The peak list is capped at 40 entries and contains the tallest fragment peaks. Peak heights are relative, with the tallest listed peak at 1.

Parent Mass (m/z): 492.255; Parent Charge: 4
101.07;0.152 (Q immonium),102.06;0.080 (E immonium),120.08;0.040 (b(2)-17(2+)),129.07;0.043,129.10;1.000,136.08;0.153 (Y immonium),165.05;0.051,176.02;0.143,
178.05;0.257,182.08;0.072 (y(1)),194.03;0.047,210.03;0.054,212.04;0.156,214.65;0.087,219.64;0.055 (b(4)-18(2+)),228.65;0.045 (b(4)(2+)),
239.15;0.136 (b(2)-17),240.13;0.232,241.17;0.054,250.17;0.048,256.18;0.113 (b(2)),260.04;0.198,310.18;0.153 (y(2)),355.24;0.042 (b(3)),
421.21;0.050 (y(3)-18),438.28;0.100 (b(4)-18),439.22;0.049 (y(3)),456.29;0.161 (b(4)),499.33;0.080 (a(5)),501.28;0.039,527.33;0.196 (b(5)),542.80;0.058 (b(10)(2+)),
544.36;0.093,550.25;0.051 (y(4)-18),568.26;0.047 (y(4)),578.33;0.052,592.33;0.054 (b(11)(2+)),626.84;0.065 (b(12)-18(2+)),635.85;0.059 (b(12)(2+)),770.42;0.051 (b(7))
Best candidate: VRVTAQDARSVSQEEKY (prob. 99%)
Chemical formula: C82H136N26O30; Theoretical neutral mass: 1964.9916 Da; Intensity explained: 45%; Cleavages seen: 12 of 16

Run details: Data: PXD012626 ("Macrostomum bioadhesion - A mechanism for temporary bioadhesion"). Species of origin: Macrostomum lignano. Conditions of this sample: strain: DV1; material: adhesive footprints. Peptides were produced with chymotrypsin as the protease. Spectra were recorded on Q Exactive using HCD fragmentation.